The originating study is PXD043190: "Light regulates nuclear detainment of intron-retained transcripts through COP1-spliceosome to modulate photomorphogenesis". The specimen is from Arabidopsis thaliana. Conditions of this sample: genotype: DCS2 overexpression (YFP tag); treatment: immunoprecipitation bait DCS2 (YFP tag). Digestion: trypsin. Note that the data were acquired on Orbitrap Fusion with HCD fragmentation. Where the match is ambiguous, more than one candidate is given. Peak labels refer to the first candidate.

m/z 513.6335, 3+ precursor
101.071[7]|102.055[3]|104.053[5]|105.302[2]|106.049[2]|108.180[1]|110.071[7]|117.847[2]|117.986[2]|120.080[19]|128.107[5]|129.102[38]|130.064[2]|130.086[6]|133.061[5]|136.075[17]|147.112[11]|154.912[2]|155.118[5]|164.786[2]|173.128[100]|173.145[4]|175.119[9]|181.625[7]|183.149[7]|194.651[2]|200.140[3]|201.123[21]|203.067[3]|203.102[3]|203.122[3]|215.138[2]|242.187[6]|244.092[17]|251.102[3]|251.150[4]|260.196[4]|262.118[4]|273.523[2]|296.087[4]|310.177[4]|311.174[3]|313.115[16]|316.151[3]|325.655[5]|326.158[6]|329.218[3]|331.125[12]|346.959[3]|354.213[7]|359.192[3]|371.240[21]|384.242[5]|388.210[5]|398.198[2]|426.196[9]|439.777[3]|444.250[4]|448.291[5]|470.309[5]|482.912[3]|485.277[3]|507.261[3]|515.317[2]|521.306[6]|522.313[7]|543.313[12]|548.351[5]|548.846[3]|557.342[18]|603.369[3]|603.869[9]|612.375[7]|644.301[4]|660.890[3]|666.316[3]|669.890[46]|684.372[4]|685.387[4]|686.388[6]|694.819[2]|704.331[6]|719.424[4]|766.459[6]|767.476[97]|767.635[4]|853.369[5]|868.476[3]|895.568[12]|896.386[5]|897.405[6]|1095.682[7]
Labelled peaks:
y1: 175.119
y3: 371.240
y4: 470.309
y5: 557.342
y7: 767.476
y7^2: 384.242
y8: 895.568
y8^2: 448.291
y10: 1095.682
y10^2: 548.351
y11^2: 612.375
y12^2: 669.890
y13^2: 719.424
b2: 201.123
b3: 316.151
y3-NH3: 354.213
y8-NH3^2: 439.777
y11-H2O^2: 603.369
y11-NH3^2: 603.869
y12-H2O^2: 660.890
b4-H2O: 426.196
a2: 173.128
int LK: 242.187
int DQ: 244.092
int DQS-H2O: 313.115
int SLK: 329.218
int DQS: 331.125
immonium Q: 101.071
Best hit: TVDQSLKPISVPVR 99%
Modified residues: none; Precursor error: -2.7 ppm; Matched intensity: 59%; Precursor neutral mass: 1537.879 Da; Specificity: one end was not made by the enzyme